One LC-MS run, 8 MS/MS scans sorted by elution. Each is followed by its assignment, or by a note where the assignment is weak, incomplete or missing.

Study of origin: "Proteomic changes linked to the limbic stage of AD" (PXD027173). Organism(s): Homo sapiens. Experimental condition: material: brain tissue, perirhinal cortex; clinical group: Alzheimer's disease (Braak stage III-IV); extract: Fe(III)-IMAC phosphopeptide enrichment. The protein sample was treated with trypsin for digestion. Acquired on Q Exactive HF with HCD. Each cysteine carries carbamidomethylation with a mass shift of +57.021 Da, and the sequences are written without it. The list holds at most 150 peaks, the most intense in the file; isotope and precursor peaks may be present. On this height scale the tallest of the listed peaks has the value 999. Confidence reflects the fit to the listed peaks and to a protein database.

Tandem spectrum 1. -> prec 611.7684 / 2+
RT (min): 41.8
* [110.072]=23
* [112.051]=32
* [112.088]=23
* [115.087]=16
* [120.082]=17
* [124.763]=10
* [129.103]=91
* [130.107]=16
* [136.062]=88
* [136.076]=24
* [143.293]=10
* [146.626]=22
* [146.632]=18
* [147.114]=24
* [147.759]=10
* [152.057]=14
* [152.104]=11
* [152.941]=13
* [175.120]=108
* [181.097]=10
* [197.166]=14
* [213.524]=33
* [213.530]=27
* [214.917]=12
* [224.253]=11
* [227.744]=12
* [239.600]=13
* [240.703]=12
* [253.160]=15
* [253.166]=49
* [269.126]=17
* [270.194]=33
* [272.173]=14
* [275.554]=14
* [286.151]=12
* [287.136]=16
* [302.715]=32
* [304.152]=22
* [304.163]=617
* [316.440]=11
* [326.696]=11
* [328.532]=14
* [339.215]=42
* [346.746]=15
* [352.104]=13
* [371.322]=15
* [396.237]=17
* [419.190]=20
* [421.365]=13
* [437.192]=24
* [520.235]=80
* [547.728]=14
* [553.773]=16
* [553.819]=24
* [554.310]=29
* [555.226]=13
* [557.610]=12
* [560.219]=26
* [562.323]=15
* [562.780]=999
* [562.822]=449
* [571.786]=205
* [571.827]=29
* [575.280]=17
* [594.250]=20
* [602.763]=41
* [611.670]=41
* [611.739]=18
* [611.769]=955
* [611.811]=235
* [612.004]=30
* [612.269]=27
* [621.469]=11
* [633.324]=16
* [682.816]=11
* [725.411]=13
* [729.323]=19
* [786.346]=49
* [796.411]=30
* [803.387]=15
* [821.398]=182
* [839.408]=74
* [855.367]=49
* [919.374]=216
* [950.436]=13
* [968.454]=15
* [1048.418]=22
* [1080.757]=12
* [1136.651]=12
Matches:
* IRS(ph)GYFDER | 99%
Modified residues: phosphorylation on S3
Peak assignments: 112.09 = immonium R-NH3, 120.08 = immonium F, 136.08 = immonium Y, 175.12 = y1, 253.17 = b2-NH3, 270.19 = b2, 286.15 = y2-H2O, 287.14 = y2-NH3, 304.16 = y2, 339.22 = b3-H3PO4, 396.24 = b4-H3PO4, 419.19 = y3, 437.19 = b3, 555.23 = y8^2, 562.78 = precursor-H3PO4^2, 602.76 = precursor-H2O^2, 611.77 = precursor^2, 612.27 = precursor^2 iso1, 729.32 = y5, 786.35 = y6, 821.40 = b7-H3PO4, 855.37 = y7-H3PO4, 919.37 = b7, 950.44 = b8-H3PO4, 1048.42 = b8

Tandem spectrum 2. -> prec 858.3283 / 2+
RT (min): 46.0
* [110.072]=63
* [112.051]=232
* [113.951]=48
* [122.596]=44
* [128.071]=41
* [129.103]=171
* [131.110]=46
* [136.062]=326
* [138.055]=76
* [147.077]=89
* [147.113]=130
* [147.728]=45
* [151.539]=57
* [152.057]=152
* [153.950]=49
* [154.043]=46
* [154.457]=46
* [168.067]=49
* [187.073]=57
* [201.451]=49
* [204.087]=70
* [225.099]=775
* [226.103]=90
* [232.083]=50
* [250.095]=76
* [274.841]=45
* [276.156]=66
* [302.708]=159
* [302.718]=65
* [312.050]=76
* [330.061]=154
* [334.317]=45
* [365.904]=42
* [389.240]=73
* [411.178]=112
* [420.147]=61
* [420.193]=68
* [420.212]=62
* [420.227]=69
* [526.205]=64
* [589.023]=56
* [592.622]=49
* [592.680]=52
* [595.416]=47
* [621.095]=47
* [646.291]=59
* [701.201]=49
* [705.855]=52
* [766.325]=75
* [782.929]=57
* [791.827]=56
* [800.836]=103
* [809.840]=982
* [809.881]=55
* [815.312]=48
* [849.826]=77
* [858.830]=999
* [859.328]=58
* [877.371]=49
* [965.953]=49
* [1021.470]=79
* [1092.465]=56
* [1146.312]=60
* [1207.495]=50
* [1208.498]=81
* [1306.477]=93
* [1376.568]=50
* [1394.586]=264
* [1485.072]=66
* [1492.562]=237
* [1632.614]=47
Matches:
* SHWDDSTS(ph)DSELEK | 30%
* SHWDDSTSDS(ph)ELEK | 25%
* SHWDDS(ph)TSDSELEK | 25%
* SHWDDST(ph)SDSELEK | 10%
Positional isomers that this scan does not fully resolve.
Peak assignments under the best match: 110.07 = immonium H, 129.10 = y1-H2O, 147.11 = y1, 225.10 = b2, 226.10 = b2 iso1, 276.16 = y2, 389.24 = y3, 411.18 = b3, 526.21 = b4, 1092.47 = y10-H3PO4, 1207.50 = y11-H3PO4

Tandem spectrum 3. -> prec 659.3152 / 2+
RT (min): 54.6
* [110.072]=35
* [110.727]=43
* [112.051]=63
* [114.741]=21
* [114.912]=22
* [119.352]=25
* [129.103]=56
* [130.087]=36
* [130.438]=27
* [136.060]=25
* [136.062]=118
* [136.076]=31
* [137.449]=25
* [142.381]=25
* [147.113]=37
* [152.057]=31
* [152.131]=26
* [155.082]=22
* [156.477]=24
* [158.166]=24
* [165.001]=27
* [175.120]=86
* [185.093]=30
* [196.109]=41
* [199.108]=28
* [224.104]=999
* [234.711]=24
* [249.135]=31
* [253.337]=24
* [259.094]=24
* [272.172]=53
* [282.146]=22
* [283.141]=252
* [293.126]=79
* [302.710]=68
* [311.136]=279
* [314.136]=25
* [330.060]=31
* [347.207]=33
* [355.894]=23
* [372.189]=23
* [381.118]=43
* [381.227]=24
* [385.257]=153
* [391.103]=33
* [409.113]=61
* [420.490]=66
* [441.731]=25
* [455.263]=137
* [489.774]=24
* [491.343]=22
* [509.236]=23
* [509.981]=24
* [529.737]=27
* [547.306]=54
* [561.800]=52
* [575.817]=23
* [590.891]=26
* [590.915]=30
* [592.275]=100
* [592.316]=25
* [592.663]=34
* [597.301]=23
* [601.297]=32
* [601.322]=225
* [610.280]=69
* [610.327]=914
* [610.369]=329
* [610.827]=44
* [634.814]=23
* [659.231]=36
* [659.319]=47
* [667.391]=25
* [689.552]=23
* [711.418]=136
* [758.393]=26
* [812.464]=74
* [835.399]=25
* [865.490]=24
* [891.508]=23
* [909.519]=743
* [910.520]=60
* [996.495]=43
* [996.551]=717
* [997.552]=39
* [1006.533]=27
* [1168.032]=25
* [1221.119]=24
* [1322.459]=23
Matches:
* S(ph)GPSPTTPQPLR | 99%
Modified residues: phosphorylation on S1
Peak assignments: 155.08 = GP internal, 175.12 = y1, 185.09 = PS internal, 199.11 = PT internal, 224.10 = b3-H3PO4, 282.15 = PSP internal, 311.14 = b4-H3PO4, 347.21 = y6-H2O^2, 381.12 = a4, 385.26 = y3, 391.10 = b4-H2O, 409.11 = b4, 455.26 = y8^2, 489.77 = y9-H2O^2, 509.24 = b6-H3PO4, 547.31 = y10^2, 575.82 = y11^2, 610.28 = b7-H3PO4, 610.33 = precursor-H3PO4^2, 610.37 = y5, 610.83 = precursor-H3PO4^2 iso1, 659.32 = precursor^2, 711.42 = y6, 812.46 = y7, 835.40 = b9-H3PO4, 891.51 = y8-H2O, 909.52 = y8, 910.52 = y8 iso1, 996.55 = y9, 997.55 = y9 iso1

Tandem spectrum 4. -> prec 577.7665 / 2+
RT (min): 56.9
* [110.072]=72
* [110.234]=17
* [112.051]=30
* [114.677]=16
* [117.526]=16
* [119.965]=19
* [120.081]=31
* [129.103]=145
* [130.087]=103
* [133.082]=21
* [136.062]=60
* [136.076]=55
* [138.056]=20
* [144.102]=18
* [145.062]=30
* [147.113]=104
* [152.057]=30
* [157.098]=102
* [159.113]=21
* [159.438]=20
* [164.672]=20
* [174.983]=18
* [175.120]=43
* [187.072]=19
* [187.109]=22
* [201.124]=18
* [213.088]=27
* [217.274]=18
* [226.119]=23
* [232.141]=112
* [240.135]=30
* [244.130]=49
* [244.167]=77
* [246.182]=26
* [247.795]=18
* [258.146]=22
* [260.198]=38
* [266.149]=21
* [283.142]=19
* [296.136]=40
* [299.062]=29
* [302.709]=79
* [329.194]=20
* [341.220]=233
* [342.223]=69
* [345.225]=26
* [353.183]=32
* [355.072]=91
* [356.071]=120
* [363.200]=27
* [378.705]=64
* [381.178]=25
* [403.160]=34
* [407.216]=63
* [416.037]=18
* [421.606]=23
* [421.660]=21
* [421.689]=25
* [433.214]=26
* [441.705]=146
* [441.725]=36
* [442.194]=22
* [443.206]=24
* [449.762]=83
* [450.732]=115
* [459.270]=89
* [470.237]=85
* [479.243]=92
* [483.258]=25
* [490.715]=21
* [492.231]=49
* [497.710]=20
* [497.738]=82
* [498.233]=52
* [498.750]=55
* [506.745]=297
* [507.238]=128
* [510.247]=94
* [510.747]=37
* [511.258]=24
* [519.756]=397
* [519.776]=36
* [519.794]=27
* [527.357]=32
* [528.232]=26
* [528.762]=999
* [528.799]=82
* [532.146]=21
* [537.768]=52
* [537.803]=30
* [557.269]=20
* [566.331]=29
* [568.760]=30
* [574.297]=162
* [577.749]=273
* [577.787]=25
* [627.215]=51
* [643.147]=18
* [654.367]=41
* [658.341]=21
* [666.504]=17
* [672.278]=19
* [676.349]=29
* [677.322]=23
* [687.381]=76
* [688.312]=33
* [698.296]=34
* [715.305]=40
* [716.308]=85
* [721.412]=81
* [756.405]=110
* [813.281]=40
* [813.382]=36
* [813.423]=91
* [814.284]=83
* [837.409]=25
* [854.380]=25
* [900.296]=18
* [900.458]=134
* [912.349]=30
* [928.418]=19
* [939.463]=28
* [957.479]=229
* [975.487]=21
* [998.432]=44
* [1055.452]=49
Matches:
* VGSGS(ph)LDNLGR | 99%
Modified residues: phosphorylation on S5
Peak assignments: 129.10 = a2, 157.10 = b2, 175.12 = y1, 226.12 = b3-H2O, 232.14 = y2, 244.13 = b3, 283.14 = b4-H2O, 345.23 = y3, 378.71 = y7-H3PO4^2, 407.22 = y8-H3PO4^2, 450.73 = y9-H3PO4^2, 459.27 = y4, 479.24 = y10-H3PO4^2, 483.26 = b6-H3PO4, 490.72 = y9-H2O^2, 528.23 = y10^2, 557.27 = y5-NH3, 568.76 = precursor-H2O^2, 574.30 = y5, 687.38 = y6, 756.41 = y7-H3PO4, 813.42 = y8-H3PO4, 854.38 = y7, 900.46 = y9-H3PO4, 957.48 = y10-H3PO4, 998.43 = y9, 1055.45 = y10

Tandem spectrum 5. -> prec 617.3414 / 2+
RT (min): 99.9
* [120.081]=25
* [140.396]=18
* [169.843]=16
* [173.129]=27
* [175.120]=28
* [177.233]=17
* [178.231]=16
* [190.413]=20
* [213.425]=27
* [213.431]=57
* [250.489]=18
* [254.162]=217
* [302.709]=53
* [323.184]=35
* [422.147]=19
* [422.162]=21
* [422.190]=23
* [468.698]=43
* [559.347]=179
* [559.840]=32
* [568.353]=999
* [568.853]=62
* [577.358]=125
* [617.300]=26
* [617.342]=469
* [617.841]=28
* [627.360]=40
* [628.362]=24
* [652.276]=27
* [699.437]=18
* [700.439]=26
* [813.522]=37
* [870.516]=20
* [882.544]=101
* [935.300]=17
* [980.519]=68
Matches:
* RPS(ph)LGELLLR | 90%
Modified residues: phosphorylation on S3
Peak assignments: 175.12 = y1, 254.16 = b2, 323.18 = b3-H3PO4, 568.35 = precursor-H3PO4^2, 568.85 = precursor-H3PO4^2 iso1, 617.34 = precursor^2, 617.84 = precursor^2 iso1, 700.44 = y6, 813.52 = y7, 882.54 = y8-H3PO4, 980.52 = y8

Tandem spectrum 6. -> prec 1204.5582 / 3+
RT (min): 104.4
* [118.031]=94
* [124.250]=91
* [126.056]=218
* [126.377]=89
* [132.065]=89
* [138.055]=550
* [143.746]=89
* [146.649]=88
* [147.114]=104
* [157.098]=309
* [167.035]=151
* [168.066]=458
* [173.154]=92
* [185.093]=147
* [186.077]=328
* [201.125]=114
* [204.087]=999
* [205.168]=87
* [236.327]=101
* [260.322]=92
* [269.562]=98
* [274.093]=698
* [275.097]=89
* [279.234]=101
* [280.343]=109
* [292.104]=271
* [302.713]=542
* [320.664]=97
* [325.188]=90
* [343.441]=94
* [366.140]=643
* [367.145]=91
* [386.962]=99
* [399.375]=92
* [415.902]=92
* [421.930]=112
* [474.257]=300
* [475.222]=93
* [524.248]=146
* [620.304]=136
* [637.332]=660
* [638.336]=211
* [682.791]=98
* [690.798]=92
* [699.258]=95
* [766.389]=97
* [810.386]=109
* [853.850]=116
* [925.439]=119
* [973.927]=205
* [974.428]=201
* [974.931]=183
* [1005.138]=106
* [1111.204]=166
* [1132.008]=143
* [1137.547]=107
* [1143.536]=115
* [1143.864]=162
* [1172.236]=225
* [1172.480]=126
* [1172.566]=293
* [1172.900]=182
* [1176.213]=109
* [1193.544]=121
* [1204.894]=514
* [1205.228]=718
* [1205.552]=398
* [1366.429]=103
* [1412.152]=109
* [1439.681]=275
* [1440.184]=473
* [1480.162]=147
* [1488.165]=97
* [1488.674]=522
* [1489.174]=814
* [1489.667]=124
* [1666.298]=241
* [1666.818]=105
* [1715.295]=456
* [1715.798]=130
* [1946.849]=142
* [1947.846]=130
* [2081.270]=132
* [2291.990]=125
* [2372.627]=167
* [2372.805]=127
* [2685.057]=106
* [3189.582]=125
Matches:
* SPPQNIPNPYLEDTVPINVCGGHSQQQS(ph)PTEK | 60%
Peak assignments: 147.11 = y1, 157.10 = a2, 185.09 = b2, 474.26 = y4, 524.25 = b5, 620.30 = b6-NH3, 637.33 = b6, 638.34 = b6 iso1, 973.93 = y17^2, 974.43 = y17^2 iso1, 974.93 = y17^2 iso2, 1488.17 = y26^2, 1946.85 = y17, 1947.85 = y17 iso1

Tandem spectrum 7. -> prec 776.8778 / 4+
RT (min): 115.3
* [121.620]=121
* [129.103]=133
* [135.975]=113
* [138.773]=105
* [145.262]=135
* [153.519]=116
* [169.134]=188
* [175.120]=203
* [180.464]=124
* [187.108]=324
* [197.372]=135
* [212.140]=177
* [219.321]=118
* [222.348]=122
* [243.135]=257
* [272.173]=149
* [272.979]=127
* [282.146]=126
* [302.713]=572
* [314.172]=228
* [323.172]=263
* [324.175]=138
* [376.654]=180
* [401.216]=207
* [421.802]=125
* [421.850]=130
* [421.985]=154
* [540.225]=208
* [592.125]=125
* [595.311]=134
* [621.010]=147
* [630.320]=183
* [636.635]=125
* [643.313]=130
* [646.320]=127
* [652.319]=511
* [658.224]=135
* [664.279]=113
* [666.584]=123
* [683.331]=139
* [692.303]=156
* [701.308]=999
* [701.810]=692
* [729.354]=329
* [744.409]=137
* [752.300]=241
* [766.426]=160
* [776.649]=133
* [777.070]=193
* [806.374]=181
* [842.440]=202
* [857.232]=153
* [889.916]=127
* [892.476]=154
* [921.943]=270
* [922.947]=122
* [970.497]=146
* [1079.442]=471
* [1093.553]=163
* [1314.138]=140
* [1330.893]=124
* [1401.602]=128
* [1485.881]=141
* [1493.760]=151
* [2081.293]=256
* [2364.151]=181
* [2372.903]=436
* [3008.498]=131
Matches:
* LEAPPSPSLGSGLGTEPLPPQPTEPSS(ph)PER | 75%
* LEAPPSPSLGSGLGTEPLPPQPTEPS(ph)SPER | 15%
Positional isomers that this scan does not fully resolve.
Peak assignments under the best match: 175.12 = y1, 243.14 = b2, 282.15 = PPS internal, 314.17 = b3, 323.17 = PPQ internal, 376.65 = y6^2, 401.22 = y3, 540.23 = y9^2, 595.31 = b6, 652.32 = y12-H3PO4^2, 692.30 = y12-H2O^2, 701.31 = y12^2, 701.81 = y12^2 iso1, 752.30 = y6, 806.37 = y14^2, 892.48 = b9, 1079.44 = y9, 1093.55 = b12, 1401.60 = y12, 1493.76 = b16

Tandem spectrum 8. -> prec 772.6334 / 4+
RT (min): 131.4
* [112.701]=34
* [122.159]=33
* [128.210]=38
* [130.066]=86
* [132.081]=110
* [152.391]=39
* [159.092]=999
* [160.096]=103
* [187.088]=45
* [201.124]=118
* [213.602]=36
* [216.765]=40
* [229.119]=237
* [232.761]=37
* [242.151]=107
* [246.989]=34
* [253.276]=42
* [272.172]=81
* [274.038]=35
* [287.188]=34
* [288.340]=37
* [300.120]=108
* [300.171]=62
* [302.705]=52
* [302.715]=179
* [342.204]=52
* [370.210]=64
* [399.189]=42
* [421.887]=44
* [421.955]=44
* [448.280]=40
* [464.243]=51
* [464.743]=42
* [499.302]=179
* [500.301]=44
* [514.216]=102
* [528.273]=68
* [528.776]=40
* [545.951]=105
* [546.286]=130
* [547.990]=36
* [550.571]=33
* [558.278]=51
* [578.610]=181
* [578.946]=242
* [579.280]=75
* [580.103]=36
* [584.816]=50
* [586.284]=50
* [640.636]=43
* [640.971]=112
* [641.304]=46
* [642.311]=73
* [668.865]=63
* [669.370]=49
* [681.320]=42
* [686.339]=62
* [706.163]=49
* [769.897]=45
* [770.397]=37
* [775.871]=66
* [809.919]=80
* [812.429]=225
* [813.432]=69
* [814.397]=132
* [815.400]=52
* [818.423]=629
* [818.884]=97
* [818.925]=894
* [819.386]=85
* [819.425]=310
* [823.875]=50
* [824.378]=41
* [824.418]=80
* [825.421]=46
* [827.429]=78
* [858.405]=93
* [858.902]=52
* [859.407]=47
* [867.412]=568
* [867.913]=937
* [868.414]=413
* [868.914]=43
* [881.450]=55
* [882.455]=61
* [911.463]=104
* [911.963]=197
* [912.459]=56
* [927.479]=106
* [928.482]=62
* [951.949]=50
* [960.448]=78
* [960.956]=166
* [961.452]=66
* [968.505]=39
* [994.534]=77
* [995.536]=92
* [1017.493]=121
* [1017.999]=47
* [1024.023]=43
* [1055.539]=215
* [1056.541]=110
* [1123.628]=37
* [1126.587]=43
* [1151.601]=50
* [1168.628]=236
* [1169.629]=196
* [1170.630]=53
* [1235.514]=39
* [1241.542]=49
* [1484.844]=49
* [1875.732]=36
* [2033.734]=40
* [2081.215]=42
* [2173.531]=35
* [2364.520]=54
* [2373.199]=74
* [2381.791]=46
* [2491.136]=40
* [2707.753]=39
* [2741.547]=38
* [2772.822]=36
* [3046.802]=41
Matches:
* VELSEQQLQLWPSDVDKLS(ph)PTDNLPR | 95%
Modified residues: phosphorylation on S19
Peak assignments: 159.09 = immonium W, 160.10 = immonium W iso1, 201.12 = a2, 229.12 = b2, 242.15 = QL internal, 272.17 = y2, 300.12 = PSD internal, 300.17 = LW internal, 342.20 = b3, 370.21 = QQL internal, 399.19 = PSDV internal, 499.30 = y4, 500.30 = y4 iso1, 514.22 = PSDVD internal, 558.28 = b5, 578.61 = y15^3, 578.95 = y15^3 iso1, 579.28 = y15^3 iso2, 640.64 = y16^3, 642.31 = PSDVDK internal, 668.87 = y12-H3PO4^2, 669.37 = y12-H3PO4^2 iso1, 686.34 = b6, 769.90 = y14-H3PO4^2, 770.40 = y14-H3PO4^2 iso1, 812.43 = y7, 813.43 = y7 iso1, 814.40 = b7, 815.40 = b7 iso1, 818.42 = y15-H3PO4^2, 818.88 = y14^2, 818.93 = y15-H3PO4^2 iso1, 819.39 = y14^2 iso1, 819.43 = y15-H3PO4^2 iso2, 858.41 = y15-H2O^2, 858.90 = y15-H2O^2 iso1, 859.41 = y15-H2O^2 iso2, 867.41 = y15^2, 867.91 = y15^2 iso1, 868.41 = y15^2 iso2, 868.91 = y15^2 iso3, 881.45 = y8-H3PO4, 882.46 = y8-H3PO4 iso1, 911.46 = y16-H3PO4^2, 911.96 = y16-H3PO4^2 iso1, 912.46 = y16-H3PO4^2 iso2, 927.48 = b8, 928.48 = b8 iso1, 960.45 = y16^2, 960.96 = y16^2 iso1, 961.45 = y16^2 iso2, 994.53 = y9-H3PO4, 995.54 = y9-H3PO4 iso1, 1055.54 = b9, 1056.54 = b9 iso1, 1151.60 = b10-NH3, 1168.63 = b10, 1169.63 = b10 iso1, 1170.63 = b10 iso2